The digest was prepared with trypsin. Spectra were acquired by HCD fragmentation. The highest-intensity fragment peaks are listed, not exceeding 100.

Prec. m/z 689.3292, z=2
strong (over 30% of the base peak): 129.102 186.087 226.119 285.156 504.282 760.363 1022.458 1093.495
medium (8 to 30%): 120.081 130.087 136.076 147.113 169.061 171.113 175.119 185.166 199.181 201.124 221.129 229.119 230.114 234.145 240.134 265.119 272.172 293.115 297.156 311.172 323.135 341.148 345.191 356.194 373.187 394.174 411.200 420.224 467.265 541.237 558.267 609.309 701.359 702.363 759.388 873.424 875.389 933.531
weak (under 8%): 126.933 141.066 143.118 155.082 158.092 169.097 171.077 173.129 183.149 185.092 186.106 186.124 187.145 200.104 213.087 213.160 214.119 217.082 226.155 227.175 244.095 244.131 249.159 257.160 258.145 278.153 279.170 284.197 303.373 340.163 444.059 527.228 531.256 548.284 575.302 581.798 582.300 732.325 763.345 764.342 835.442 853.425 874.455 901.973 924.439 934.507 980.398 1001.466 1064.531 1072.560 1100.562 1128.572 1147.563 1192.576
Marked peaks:
120.081: immonium F
129.102: y1-H2O+
130.087: y1-NH3+
147.113: y1+
158.092: a2+
169.061: b2-NH3+
186.087: b2+
234.145: y2+
257.160: a3+
285.156: b3+
341.148: PDQ internal
356.194: b4+
420.224: y3+
527.228: PDQW internal
531.256: y4-NH3+
548.284: y4+
760.363: y6+
875.389: y7+
1022.458: y8+
1093.495: y9+
Candidates:
1. ANVAFDPDQWSK, 0.90
Formula: C62H88N16O20 | Calculated mass: 1376.6361 Da | Share of listed intensity explained: 40% | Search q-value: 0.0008 | Measured neutral mass: 1376.644 Da